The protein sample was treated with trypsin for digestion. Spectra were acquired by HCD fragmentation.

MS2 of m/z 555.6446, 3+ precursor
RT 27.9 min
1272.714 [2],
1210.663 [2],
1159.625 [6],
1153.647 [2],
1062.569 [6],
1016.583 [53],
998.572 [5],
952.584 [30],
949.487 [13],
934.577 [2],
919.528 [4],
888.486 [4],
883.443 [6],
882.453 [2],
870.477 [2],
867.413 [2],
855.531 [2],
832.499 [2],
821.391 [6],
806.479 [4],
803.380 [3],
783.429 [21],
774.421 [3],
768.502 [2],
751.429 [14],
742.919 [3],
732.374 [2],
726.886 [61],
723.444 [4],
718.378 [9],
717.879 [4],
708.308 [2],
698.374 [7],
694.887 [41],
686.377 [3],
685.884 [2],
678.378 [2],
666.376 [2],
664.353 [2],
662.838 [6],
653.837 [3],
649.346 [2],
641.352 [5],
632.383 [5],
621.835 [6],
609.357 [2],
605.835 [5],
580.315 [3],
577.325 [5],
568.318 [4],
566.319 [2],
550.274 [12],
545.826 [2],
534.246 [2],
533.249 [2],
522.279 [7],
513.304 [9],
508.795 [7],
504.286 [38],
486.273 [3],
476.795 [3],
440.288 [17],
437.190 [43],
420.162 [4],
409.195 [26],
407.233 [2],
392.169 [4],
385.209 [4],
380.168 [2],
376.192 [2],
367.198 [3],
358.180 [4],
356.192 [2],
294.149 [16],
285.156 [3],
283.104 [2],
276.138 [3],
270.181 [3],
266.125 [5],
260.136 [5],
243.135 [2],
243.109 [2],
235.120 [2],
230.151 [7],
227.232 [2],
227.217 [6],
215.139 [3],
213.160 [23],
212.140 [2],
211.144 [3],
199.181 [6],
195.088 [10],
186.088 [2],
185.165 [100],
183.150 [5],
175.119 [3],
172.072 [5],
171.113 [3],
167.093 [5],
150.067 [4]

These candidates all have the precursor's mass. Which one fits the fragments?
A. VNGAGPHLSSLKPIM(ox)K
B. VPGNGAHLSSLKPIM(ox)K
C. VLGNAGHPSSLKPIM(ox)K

C fits best.

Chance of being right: 99%
Peak assignments:
167.093,int GH-CO
171.113,int LG
172.072,int GN
183.150,int PI-CO
185.165,a2
186.088,int NA
195.088,int GH
211.144,int PI
213.160,b2
230.151,y2-CH4SO
235.120,int HP
243.109,int GNA
266.125,int AGH
270.181,b3
276.138,y2-H2O
285.156,int LGN
294.149,y2
356.192,int LGNA
358.180,int PIM(ox)
367.198,b4-NH3
380.168,int NAGH
385.209,int PSSL
407.233,y3
440.288,y4-CH4SO
476.795,y9-CH4SO(2+)
486.273,y4-H2O
504.286,y4
508.795,y9(2+)
513.304,int PSSLK
568.318,y10-H2O(2+)
577.325,y10(2+)
605.835,y11(2+)
609.357,y12-CH4SO(2+)
632.383,y5
641.352,y12(2+)
649.346,b7
666.376,y13-CH4SO(2+)
694.887,y14-CH4SO(2+)
698.374,y13(2+)
717.879,y14-H2O(2+)
718.378,y14-NH3(2+)
726.886,y14(2+)
751.429,y15-CH4SO(2+)
768.502,y7-CH4SO
774.421,y15-H2O(2+)
783.429,y15(2+)
832.499,y7
855.531,y8-CH4SO
919.528,y8
952.584,y9-CH4SO
998.572,y9-H2O
1016.583,y9
1153.647,y10
1210.663,y11